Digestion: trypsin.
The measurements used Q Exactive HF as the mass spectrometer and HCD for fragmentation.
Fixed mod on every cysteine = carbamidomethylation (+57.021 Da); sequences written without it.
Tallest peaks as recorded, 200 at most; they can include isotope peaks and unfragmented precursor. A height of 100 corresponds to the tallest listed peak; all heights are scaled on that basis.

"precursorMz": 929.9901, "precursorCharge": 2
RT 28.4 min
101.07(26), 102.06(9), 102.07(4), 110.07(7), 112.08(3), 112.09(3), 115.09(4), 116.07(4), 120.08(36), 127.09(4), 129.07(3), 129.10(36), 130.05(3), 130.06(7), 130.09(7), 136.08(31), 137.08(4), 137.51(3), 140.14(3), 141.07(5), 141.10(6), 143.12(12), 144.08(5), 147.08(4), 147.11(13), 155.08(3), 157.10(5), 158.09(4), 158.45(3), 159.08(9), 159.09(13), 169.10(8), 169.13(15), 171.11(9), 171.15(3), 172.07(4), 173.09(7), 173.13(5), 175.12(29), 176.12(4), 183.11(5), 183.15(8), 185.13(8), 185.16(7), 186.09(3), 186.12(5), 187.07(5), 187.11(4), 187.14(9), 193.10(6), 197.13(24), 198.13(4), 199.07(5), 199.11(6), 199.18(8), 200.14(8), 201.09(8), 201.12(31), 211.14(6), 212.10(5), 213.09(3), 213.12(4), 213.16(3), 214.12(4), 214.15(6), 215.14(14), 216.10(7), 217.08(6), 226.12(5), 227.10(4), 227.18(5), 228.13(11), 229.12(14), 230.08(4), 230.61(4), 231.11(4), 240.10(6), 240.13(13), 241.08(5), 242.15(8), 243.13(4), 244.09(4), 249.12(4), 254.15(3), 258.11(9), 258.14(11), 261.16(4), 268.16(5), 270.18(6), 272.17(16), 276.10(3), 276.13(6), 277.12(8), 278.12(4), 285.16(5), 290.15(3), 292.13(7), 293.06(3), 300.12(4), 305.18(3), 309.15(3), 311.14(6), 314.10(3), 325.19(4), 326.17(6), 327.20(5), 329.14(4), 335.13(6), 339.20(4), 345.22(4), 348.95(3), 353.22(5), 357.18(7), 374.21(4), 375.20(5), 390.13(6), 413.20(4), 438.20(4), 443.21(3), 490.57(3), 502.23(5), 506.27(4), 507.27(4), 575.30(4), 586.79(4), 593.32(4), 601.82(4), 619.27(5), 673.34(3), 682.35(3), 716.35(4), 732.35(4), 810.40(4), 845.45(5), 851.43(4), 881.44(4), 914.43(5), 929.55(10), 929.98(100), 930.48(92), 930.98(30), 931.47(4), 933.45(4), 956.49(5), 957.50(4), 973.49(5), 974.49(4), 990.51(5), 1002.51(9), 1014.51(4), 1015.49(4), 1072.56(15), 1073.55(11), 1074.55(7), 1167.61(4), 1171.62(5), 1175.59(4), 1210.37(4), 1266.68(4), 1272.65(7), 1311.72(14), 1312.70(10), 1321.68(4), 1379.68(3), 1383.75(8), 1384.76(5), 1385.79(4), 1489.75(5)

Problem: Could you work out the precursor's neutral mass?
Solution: With 1.00728 as the proton mass, (m/z − 1.00728) × 2 = 1857.966 Da.

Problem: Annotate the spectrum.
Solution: 175.12 -> y1, 375.20 -> y3, 619.27 -> y5, 732.35 -> y6, 973.49 -> y8, 1072.56 -> y9, 1171.62 -> y10, 157.10 -> b2, 258.14 -> b3, 158.09 -> y1-NH3, 240.13 -> b3-H2O, 353.22 -> b4-H2O, 129.10 -> a2, 101.07 -> imm. Q, 102.06 -> imm. E, 112.09 -> imm. R-NH3, 102.07 -> imm. Q isotope, 176.12 -> y1 isotope

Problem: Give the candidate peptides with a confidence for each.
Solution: GVTLSETVVQLIEDAER
Conf.: very high, 99%

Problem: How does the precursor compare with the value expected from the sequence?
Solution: Calc. m/z 929.9915, error -1.5 ppm.

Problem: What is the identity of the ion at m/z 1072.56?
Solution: That peak, m/z 1072.56, is y9: the last 9 residues (VQLIEDAER), charge 1+.

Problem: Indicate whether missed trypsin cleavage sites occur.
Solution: No missed cleavages.